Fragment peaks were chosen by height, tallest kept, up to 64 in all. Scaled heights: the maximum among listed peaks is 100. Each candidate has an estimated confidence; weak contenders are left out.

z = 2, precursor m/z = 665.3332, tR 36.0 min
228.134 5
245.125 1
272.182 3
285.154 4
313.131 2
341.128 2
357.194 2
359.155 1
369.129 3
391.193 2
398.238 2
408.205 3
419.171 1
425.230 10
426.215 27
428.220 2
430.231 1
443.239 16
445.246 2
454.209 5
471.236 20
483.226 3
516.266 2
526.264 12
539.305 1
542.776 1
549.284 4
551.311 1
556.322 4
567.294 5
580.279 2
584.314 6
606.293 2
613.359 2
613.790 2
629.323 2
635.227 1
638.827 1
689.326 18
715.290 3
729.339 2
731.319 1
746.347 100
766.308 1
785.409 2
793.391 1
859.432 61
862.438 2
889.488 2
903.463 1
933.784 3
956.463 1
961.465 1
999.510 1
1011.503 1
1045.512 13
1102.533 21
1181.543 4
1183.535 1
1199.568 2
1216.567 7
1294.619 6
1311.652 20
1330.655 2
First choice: LNGWIGYTYSR (moderate); else LNGWLGYTYSR (very low)
Observed mass: 1328.652 Da
Ions assigned (first sequence):
* 228.134 = b_2
* 245.125 = y_2-NH3
* 285.154 = b_3
* 357.194 = internal GWI
* 443.239 = a_4
* 454.209 = b_4-NH3
* 471.236 = b_4
* 526.264 = y_4
* 556.322 = a_5
* 567.294 = b_5-NH3
* 584.314 = b_5
* 689.326 = y_5
* 746.347 = y_6
* 859.432 = y_7
* 1045.512 = y_8
* 1102.533 = y_9
* 1216.567 = y_10

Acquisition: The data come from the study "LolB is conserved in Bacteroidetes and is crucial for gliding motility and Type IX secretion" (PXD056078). The sample under study is from Flavobacterium johnsoniae. Peptides were produced with trypsin as the protease. Measurements were performed with timsTOF Pro as the instrument.